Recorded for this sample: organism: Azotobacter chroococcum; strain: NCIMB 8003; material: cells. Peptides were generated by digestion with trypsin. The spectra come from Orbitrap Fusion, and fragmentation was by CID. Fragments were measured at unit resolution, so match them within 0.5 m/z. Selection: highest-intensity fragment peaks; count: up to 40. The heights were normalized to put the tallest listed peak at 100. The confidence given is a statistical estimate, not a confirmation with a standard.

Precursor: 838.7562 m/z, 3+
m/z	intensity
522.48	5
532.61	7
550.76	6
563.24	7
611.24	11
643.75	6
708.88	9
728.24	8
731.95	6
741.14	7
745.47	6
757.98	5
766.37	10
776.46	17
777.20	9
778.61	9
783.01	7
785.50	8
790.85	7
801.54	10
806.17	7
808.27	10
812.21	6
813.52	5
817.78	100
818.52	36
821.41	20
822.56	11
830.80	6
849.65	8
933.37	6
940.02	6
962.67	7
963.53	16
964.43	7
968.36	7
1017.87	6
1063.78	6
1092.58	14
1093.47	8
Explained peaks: 563.24: y5; 963.53: y9; 1092.58: y10; 777.20: y14 2+; 766.37: y20 3+; 849.65: b7; 962.67: b8; 776.46: b13 2+; 818.52: y8-NH3; 821.41: a7; 964.43: y9 isotope; 1093.47: y10 isotope
Top candidate: AM[Oxidation]DRIFVLHADHEQNASTSTVR
ID confidence: 90%
Molecular formula: C105H168N34O36S
Precursor mass error: +15.4 ppm
Matched intensity: 35%
Cleavages seen: 6 of 21
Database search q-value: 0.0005
Observed mass: 2513.247 Da